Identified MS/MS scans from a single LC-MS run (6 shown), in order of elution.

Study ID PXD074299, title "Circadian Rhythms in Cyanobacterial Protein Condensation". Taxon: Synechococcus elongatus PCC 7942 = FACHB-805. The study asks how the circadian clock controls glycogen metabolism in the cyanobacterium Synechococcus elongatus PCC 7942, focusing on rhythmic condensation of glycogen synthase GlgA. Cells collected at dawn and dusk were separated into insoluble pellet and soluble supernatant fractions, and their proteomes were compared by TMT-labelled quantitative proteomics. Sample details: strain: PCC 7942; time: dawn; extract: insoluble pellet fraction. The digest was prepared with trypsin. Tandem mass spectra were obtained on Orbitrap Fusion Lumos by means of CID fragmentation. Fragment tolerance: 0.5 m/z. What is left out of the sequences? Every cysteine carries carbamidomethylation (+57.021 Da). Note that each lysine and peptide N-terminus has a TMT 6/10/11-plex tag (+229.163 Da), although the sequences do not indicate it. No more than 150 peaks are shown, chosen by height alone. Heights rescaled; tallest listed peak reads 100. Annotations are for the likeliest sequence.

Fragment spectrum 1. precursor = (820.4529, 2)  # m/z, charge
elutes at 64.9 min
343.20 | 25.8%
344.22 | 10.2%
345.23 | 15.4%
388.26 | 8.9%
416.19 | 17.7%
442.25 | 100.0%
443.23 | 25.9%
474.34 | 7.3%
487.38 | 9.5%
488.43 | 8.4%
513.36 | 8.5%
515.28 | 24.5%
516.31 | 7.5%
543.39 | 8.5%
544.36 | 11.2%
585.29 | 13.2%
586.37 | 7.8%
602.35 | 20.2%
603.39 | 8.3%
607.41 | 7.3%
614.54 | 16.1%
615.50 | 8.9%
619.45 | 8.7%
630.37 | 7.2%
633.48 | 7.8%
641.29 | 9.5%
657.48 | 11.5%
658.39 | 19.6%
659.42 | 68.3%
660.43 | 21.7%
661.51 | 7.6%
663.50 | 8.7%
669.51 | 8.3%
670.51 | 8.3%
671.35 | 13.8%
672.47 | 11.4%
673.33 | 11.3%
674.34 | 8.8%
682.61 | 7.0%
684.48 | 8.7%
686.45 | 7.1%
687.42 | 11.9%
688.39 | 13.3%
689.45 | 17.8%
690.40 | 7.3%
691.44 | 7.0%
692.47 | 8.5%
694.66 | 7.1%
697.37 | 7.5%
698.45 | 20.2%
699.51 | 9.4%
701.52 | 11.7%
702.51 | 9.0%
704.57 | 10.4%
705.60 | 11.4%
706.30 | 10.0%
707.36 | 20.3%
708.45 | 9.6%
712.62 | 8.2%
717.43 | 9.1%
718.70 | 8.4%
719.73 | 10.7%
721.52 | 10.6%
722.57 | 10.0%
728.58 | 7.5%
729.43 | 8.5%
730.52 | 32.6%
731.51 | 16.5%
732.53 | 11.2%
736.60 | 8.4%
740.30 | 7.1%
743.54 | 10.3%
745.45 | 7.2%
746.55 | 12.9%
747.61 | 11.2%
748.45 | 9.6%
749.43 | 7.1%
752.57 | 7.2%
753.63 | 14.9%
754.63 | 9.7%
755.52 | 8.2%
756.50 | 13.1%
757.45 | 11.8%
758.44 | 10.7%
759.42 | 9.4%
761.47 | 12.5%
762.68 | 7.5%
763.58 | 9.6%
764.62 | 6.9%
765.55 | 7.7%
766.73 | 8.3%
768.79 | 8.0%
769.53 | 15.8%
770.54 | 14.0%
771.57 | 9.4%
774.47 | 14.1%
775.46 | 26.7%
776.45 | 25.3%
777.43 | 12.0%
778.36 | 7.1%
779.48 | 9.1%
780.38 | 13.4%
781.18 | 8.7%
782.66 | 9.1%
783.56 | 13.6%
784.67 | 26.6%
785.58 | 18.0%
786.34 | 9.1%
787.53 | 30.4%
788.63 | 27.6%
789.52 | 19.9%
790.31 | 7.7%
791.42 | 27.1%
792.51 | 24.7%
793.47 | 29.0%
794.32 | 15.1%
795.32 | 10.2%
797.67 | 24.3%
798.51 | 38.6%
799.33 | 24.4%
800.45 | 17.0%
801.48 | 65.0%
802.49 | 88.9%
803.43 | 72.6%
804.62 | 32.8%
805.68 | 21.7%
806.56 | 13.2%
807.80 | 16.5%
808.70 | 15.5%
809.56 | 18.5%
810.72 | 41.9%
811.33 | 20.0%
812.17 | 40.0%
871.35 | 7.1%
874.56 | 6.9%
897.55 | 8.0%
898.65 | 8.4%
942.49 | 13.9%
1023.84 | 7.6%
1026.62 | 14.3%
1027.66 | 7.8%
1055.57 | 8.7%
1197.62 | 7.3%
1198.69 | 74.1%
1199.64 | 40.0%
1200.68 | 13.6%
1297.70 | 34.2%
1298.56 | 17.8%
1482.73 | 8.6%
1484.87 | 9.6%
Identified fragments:
* 442.25 = y4
* 871.35 = y8
* 942.49 = y9
* 1055.57 = y10
* 585.29 = b3
* 698.45 = b4
* 769.53 = b5
* 897.55 = b6
* 1026.62 = b7
* 1198.69 = b9
* 752.57 = b5-NH3
* 343.20 = y3 or b1
* 1297.70 = y12 or b10
* 443.23 = y4 iso1
* 699.51 = b4 iso1
* 1027.66 = b7 iso1
* 1199.64 = b9 iso1
Suggested sequence: INQLAQEGDVPAR, 0.90
Mods: only the fixed ones
Elemental formula: C67[13C]4H119N20[15N]O23

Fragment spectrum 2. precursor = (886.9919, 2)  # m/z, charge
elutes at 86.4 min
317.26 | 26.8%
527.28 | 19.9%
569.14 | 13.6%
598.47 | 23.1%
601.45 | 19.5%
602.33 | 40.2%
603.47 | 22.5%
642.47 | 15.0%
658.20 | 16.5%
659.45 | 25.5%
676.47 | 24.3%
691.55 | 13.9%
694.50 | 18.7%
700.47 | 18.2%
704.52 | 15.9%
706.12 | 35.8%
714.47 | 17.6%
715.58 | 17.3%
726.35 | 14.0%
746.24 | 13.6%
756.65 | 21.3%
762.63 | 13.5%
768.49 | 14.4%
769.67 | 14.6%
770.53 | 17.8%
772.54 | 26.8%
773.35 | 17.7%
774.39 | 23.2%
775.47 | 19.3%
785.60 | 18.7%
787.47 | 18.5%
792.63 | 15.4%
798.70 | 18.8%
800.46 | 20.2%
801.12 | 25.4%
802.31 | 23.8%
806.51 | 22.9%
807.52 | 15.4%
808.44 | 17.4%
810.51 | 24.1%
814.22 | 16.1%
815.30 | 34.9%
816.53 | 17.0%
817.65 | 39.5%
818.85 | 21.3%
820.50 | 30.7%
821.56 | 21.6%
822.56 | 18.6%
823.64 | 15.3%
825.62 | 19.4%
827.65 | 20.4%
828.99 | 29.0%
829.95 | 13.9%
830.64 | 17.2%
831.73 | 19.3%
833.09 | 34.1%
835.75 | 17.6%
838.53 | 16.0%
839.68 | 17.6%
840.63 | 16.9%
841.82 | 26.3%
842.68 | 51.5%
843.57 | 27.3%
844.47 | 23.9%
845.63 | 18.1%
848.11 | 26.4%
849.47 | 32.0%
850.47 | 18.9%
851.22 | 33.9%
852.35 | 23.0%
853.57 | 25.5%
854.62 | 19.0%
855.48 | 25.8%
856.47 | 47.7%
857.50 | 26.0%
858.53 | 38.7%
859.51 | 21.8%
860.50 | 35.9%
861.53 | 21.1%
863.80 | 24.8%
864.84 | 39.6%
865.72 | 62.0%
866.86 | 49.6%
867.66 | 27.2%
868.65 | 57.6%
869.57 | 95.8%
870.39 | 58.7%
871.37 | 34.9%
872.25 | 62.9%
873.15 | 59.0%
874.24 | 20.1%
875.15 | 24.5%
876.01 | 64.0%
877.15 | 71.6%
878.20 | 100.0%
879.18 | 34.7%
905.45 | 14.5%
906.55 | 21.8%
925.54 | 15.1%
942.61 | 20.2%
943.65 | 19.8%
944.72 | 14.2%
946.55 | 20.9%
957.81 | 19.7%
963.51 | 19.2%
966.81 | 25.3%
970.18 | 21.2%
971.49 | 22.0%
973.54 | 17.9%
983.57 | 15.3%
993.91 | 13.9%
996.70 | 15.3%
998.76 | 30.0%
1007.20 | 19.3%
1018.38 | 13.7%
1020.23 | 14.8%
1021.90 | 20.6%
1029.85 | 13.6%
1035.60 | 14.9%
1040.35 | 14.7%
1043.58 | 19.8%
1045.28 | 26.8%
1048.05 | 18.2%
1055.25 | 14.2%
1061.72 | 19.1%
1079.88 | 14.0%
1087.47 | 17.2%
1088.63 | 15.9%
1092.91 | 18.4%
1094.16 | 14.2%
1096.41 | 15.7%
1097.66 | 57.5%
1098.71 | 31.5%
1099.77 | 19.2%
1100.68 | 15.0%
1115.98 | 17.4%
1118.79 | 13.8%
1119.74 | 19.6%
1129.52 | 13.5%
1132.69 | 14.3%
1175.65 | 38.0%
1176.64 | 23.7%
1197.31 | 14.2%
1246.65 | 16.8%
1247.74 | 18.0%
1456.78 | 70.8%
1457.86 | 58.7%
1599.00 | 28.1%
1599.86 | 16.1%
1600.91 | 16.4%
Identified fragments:
* 676.47 = y5
* 1118.79 = y9
* 1175.65 = y10
* 1246.65 = y11
* 1456.78 = y13
* 317.26 = b1
* 527.28 = b3
* 598.47 = b4
* 756.65 = b6
* 1097.66 = b9
* 1599.00 = b13
* 878.20 = p-H2O²⁺
* 1098.71 = b9 iso1
* 1176.64 = y10 iso1
* 1457.86 = y13 iso1
* 1599.86 = b13 iso1
Suggested sequence: SPLAGTELVWLSDR, 0.90
Mods: only the fixed ones
Elemental formula: C77[13C]4H130N19[15N]O24

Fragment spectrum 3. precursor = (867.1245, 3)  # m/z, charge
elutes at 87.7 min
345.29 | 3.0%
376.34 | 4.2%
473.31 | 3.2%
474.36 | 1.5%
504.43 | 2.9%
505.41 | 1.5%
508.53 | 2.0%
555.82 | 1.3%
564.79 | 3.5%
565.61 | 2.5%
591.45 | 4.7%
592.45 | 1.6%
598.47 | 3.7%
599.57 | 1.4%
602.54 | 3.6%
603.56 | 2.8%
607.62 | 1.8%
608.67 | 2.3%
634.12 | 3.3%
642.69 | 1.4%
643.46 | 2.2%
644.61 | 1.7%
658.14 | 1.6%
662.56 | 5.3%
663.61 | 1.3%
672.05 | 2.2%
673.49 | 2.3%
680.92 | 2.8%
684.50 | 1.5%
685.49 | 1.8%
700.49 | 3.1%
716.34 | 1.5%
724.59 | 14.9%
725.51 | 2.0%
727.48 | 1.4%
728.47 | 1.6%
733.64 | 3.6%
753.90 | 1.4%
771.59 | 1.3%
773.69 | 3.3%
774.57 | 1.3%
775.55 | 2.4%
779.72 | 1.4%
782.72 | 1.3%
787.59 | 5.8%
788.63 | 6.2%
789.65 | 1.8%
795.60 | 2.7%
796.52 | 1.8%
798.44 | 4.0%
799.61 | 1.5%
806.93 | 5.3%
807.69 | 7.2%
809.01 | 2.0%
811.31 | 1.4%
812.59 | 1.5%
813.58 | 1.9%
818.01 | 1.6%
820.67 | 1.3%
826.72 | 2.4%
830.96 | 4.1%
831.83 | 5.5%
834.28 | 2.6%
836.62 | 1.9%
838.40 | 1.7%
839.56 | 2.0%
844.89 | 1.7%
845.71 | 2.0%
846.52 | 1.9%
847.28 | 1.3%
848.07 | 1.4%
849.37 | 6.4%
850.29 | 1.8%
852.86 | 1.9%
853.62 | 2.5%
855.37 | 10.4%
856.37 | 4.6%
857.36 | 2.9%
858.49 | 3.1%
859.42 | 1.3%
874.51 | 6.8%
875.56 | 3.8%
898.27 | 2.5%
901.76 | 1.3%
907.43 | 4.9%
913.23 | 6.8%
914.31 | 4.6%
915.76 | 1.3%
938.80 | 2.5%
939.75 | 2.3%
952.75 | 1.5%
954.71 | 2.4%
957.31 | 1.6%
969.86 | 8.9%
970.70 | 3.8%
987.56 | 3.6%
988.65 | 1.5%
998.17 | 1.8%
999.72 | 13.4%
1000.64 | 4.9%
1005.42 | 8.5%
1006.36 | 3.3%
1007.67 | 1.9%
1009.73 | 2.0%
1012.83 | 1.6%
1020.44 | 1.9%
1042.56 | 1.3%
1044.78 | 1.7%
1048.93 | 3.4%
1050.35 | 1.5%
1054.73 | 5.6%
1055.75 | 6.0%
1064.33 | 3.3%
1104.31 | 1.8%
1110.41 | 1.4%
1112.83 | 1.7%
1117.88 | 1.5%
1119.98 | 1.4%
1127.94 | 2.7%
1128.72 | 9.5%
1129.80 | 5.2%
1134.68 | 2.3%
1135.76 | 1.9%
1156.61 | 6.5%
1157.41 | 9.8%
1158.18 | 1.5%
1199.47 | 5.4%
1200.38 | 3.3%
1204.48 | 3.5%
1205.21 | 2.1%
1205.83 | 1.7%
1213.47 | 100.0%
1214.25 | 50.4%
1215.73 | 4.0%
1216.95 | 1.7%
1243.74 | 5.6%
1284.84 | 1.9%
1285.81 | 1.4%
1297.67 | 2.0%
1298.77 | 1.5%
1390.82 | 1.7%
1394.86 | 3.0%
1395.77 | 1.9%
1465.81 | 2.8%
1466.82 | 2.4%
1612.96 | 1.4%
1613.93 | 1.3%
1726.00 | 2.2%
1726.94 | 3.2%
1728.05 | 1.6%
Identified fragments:
* 345.29 = y3
* 473.31 = y4
* 602.54 = y5
* 673.49 = y6
* 787.59 = y7
* 874.51 = y8
* 987.56 = y9
* 1134.68 = y10
* 1297.67 = y11
* 1128.72 = b8
* 1215.73 = b9
* 1465.81 = b11
* 733.64 = b11²⁺
* 1726.00 = b13
* 999.72 = b16²⁺
* 1213.47 = b20²⁺
* 724.59 = b11-H2O²⁺
* 875.56 = y8 iso1
* 988.65 = y9 iso1
* 1129.80 = b8 iso1
* 1135.76 = y10 iso1
* 1298.77 = y11 iso1
* 1466.82 = b11 iso1
Suggested sequence: IQVQTDTLSSYFISNAEQGIR, 0.90
Mods: only the fixed ones
Elemental formula: C111[13C]4H184N29[15N]O38

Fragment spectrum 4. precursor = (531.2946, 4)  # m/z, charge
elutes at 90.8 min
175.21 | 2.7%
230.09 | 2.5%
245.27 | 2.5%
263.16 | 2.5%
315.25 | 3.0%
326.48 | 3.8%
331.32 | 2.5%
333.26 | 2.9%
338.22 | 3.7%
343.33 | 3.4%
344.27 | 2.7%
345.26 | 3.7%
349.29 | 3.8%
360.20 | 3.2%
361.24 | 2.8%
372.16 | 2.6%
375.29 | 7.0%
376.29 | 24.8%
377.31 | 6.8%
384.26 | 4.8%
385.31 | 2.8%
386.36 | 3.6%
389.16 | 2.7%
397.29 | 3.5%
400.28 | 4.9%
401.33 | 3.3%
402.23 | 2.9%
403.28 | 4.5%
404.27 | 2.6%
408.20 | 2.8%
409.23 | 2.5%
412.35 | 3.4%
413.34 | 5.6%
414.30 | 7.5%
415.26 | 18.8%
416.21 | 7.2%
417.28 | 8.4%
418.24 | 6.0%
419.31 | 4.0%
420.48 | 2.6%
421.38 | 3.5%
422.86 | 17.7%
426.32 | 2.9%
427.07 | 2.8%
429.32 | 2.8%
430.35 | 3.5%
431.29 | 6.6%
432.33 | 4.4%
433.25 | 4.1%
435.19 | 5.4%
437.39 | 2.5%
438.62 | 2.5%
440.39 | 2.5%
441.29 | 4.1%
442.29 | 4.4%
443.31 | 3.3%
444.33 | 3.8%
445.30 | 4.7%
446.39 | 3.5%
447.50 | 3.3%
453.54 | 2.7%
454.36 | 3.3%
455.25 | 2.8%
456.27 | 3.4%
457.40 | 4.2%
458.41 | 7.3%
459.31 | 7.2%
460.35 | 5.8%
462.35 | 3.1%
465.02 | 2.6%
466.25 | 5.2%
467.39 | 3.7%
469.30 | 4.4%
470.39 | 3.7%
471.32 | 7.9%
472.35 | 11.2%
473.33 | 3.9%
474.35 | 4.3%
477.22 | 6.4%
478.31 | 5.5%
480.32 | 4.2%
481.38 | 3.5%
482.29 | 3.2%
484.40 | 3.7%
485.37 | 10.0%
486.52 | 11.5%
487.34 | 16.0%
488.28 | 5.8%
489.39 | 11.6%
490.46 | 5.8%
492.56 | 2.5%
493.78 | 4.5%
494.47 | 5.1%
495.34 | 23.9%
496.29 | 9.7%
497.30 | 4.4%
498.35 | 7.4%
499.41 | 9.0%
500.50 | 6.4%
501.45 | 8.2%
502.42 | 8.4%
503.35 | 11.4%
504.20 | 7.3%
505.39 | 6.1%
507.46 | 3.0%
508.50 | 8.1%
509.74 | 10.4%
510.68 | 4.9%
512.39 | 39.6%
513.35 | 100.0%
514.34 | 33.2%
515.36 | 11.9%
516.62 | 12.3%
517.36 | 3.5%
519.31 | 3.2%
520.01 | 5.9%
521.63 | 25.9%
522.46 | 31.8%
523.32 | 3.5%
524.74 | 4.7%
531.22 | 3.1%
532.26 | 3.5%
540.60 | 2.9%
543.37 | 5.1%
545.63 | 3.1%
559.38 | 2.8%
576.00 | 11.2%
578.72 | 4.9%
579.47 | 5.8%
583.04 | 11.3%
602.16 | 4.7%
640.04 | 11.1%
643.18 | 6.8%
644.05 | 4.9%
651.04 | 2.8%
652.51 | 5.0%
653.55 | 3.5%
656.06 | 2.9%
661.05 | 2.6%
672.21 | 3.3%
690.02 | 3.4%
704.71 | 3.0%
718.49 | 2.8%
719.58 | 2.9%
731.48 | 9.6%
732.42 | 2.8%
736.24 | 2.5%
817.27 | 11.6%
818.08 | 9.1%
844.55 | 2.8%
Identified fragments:
* 376.29 = y1
* 489.39 = y2
* 576.00 = y8²⁺
* 640.04 = y9²⁺
* 731.48 = b4
* 844.55 = b5
* 522.46 = b7²⁺
* 472.35 = y2-NH3
* 513.35 = b7-H2O²⁺
* 377.31 = y1 iso1
* 732.42 = b4 iso1
Suggested sequence: GWEELQALEGQYLK, 0.90
Mods: only the fixed ones
Elemental formula: C92[13C]8H154N20[15N]2O28

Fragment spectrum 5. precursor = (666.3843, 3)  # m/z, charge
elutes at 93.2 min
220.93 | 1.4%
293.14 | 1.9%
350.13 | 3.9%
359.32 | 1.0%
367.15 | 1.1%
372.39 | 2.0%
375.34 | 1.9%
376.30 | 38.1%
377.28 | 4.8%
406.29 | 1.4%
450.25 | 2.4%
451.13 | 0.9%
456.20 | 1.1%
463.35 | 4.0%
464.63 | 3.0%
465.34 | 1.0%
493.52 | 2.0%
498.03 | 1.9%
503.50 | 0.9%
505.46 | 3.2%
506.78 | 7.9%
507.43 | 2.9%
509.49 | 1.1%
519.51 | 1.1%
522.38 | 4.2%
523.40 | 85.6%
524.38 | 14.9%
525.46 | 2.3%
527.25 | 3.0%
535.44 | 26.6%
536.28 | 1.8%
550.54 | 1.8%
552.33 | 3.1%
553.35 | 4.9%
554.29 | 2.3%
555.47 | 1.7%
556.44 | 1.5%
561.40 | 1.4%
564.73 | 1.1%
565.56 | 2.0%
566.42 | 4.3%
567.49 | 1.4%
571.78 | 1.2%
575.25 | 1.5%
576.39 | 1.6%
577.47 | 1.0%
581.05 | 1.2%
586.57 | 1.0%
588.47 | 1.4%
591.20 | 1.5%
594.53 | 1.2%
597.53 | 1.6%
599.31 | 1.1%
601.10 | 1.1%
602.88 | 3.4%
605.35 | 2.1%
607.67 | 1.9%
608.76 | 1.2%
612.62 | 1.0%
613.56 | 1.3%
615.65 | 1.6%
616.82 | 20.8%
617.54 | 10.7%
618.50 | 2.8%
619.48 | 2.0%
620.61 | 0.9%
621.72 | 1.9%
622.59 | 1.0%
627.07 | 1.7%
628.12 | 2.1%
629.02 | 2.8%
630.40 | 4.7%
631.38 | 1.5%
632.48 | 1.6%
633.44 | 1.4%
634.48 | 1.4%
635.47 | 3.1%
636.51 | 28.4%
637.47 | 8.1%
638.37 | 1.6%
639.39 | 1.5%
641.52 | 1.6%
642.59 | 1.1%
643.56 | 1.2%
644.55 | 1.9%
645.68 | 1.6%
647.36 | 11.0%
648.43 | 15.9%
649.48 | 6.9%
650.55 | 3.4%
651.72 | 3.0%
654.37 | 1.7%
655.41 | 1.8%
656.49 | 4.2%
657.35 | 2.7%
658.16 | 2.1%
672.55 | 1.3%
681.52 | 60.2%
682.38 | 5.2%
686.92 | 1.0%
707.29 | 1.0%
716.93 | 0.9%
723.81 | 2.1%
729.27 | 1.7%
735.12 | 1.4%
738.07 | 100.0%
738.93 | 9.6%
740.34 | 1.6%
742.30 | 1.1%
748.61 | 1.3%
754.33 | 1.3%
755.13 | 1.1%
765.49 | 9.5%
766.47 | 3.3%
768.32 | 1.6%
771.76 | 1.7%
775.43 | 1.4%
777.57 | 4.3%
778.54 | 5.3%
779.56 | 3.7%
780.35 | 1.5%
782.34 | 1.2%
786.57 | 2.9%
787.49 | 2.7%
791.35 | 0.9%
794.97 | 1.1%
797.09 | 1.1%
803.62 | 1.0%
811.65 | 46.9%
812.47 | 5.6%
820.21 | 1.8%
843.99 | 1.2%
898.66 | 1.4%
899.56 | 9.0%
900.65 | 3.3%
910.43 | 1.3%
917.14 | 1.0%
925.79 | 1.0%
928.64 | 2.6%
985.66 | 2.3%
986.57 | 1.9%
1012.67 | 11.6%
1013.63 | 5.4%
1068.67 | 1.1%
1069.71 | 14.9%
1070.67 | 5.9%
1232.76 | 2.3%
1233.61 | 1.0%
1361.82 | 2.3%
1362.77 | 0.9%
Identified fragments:
* 376.30 = y1
* 523.40 = y2
* 636.51 = y3
* 765.49 = y4
* 928.64 = y5
* 985.66 = y6
* 493.52 = y6²⁺
* 786.57 = b5
* 899.56 = b6
* 1012.67 = b7
* 1069.71 = b8
* 535.44 = b8²⁺
* 1232.76 = b9
* 616.82 = b9²⁺
* 1361.82 = b10
* 681.52 = b10²⁺
* 738.07 = b11²⁺
* 811.65 = b12²⁺
* 505.46 = y2-H2O
* 377.28 = y1 iso1
* 637.47 = y3 iso1
* 766.47 = y4 iso1
* 900.65 = b6 iso1
* 1013.63 = b7 iso1
* 1070.67 = b8 iso1
* 1233.61 = b9 iso1
* 1362.77 = b10 iso1
Suggested sequence: IQADELLGYEIFK, 0.99
Mods: only the fixed ones
Elemental formula: C88[13C]8H151N17[15N]2O26

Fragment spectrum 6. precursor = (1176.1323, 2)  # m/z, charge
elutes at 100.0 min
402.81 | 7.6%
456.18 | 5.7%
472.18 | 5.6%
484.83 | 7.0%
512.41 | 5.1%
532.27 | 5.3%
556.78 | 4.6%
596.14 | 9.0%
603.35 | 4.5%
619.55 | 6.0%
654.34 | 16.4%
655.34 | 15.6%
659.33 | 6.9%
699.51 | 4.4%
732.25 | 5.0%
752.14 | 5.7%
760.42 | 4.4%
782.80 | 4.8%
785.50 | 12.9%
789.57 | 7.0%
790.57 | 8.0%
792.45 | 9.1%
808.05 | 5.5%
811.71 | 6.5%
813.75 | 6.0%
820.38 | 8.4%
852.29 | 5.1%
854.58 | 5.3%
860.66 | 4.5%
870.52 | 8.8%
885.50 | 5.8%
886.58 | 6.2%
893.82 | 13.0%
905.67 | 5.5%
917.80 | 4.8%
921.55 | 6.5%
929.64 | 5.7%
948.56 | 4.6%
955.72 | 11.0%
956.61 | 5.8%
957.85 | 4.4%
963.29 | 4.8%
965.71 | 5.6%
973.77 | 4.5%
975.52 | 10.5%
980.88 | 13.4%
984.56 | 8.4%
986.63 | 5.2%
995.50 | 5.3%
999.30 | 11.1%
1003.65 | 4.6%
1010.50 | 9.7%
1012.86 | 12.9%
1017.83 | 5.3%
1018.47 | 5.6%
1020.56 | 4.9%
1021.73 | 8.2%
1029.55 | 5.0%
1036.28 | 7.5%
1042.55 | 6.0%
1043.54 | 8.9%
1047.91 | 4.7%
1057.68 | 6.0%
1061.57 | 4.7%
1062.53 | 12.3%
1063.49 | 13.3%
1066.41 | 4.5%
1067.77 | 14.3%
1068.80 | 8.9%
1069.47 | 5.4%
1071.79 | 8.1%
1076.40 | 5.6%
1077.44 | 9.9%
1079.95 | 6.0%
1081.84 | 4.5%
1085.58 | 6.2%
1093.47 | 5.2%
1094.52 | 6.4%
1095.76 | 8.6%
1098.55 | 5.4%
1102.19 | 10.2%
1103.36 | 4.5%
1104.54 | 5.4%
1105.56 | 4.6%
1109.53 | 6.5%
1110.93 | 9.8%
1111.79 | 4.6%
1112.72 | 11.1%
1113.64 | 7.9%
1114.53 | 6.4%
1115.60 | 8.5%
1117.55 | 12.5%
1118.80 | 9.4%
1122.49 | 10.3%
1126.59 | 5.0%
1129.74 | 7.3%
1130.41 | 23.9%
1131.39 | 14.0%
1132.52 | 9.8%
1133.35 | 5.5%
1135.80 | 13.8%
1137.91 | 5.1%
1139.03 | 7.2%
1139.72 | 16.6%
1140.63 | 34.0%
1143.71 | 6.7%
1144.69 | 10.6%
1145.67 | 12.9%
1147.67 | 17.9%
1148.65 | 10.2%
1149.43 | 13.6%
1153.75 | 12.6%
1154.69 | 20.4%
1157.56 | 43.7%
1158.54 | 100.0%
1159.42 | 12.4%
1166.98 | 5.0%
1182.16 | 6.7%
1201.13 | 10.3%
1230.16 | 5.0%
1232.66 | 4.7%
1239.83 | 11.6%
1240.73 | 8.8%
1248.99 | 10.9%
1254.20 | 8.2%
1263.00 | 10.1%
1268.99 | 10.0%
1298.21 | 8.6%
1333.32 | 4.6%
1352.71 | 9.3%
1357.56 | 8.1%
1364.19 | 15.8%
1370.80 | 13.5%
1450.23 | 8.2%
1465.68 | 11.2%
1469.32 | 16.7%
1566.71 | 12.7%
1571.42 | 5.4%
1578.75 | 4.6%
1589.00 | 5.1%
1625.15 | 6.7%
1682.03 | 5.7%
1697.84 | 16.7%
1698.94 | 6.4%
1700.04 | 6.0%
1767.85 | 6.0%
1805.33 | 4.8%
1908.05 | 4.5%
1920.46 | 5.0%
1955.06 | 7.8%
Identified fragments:
* 654.34 = y5
* 870.52 = y7
* 1352.71 = y11
* 1465.68 = y12
* 1566.71 = y13
* 785.50 = b6
* 886.58 = b7
* 999.30 = b8
* 1112.72 = b9
* 1697.84 = b14
* 852.29 = y7-H2O
* 1093.47 = y9-H2O
* 1113.64 = b9 iso1
* 1698.94 = b14 iso1
Suggested sequence: LAGNAETLIQQLTDFFGQR, 0.90
Mods: only the fixed ones
Elemental formula: C102[13C]4H168N27[15N]O32